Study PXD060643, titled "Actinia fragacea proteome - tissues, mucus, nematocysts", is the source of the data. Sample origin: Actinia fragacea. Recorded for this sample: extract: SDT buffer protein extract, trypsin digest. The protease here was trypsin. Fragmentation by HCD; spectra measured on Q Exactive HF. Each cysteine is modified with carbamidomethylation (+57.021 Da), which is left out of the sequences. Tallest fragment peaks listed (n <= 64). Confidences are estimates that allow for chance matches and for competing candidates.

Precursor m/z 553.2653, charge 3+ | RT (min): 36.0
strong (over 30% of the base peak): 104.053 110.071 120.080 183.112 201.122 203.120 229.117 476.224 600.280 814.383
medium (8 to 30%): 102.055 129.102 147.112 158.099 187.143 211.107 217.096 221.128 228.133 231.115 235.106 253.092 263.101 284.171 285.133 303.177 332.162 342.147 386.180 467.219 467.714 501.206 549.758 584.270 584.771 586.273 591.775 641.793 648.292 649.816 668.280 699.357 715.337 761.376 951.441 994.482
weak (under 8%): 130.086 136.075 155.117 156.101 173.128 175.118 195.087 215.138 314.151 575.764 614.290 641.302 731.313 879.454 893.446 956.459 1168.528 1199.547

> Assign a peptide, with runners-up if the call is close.
- EVMVTFHDIGMNHK (0.99)

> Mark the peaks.
102.055 = a1; 104.053 = imm. M; 110.071 = imm. H; 120.080 = imm. F; 129.102 = y1-H2O; 130.086 = y1-NH3; 147.112 = y1; 201.122 = a2; 203.120 = int VM-CO; 211.107 = b2-H2O; 229.117 = b2; 231.115 = int VM; 253.092 = int HD; 284.171 = y2; 285.133 = int FH; 332.162 = a3; 342.147 = b3-H2O; 386.180 = int TFH; 467.219 = y8-H2O^2; 467.714 = y8-NH3^2; 476.224 = y8^2; 501.206 = int TFHD; 549.758 = y9^2; 586.273 = y5; 600.280 = y10^2; 641.302 = y11-NH3^2; 649.816 = y11^2; 699.357 = y6; 715.337 = y12^2; 814.383 = y7; 951.441 = y8; 1199.547 = y10

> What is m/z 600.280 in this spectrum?
That peak, m/z 600.280, is y10^2: the last 10 residues (TFHDIGMNHK), charge 2+.